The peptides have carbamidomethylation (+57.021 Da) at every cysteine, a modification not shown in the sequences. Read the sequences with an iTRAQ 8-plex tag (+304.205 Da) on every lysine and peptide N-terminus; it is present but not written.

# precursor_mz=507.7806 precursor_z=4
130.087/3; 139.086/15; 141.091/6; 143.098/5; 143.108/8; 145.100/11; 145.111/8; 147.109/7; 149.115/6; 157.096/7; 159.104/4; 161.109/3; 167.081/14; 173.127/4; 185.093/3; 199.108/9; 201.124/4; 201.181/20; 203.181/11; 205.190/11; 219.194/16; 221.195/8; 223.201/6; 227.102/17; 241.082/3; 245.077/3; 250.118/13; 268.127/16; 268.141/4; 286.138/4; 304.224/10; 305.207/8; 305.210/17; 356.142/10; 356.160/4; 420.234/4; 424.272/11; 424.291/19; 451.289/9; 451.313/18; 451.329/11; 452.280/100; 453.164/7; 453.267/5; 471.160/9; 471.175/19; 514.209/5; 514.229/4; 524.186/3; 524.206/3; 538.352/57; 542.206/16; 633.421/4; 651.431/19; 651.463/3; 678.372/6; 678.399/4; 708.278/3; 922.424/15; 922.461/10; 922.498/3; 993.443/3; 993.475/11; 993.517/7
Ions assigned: [(268.127, "int. PST-18"), (286.138, "int. PST"), (305.210, "whole tag"), (356.142, "int. PEE"), (424.291, "a1"), (451.313, "y1"), (452.280, "b1"), (538.352, "y2"), (542.206, "int. PEEDA"), (633.421, "y3-18"), (651.431, "y3"), (678.372, "b3"), (922.461, "b5"), (993.475, "b6")]
Leading candidate: FPEEDAPSTVLSK (confidence 99%)
Elemental formula: C77[13C]14H146N20[15N]2O29; Intensity explained: 45%; Bond coverage: 7 of 12; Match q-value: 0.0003; Source protein: Dolichyl-diphosphooligosaccharide--protein glycosyltransferase subunit 2 (RPN2, A0ABI8AH34); Species: Felis catus

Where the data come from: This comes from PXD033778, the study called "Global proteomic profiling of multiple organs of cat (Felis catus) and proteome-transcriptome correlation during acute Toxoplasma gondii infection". Organism(s): Felis catus. Recorded for this sample: time: 7 days post-infection. Protein cleavage by trypsin. Instrument used: TripleTOF 5600.